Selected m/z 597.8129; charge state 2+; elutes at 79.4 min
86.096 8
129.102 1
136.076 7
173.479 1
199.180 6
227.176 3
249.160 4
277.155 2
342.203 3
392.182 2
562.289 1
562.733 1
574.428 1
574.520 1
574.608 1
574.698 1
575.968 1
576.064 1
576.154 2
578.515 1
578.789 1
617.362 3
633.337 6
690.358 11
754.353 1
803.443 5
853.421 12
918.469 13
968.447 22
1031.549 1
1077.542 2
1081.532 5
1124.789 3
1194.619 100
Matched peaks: 633.34 = y5, 690.36 = y6, 853.42 = y7, 968.45 = y8, 1081.53 = y9, 227.18 = b2, 342.20 = b3, 562.29 = b5, 1077.54 = b9, 199.18 = a2, 1194.62 = precursor, 86.10 = immonium L/I, 136.08 = immonium Y
Rank 1: LLDYGPFRDV
Confidence: 99%
PTMs: none
Error: +2.7 ppm
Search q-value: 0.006
Residues the ladder does not order: P6-D9
Further peaks fit a co-eluting peptide: YLDWTIERV (2+, m/z 597.81): 277.16 = b2, 392.18 = b3, 617.36 = y5, 803.44 = y6, 918.47 = y7, 1031.55 = y8

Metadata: The sample derives from Homo sapiens. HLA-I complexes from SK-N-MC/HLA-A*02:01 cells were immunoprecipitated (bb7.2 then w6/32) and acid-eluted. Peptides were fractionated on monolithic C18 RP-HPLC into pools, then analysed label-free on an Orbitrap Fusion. Conditions of this sample: run type: fraction series; strain: SK-N-MC expressing HLA-A*02:01; material: cells; health: Ewing sarcoma; treatment: untreated; extract: HLA class I peptides (bb7.2 immunoprecipitation); fraction: 9. Digestion enzyme: none used. Spectra were acquired on Orbitrap Fusion.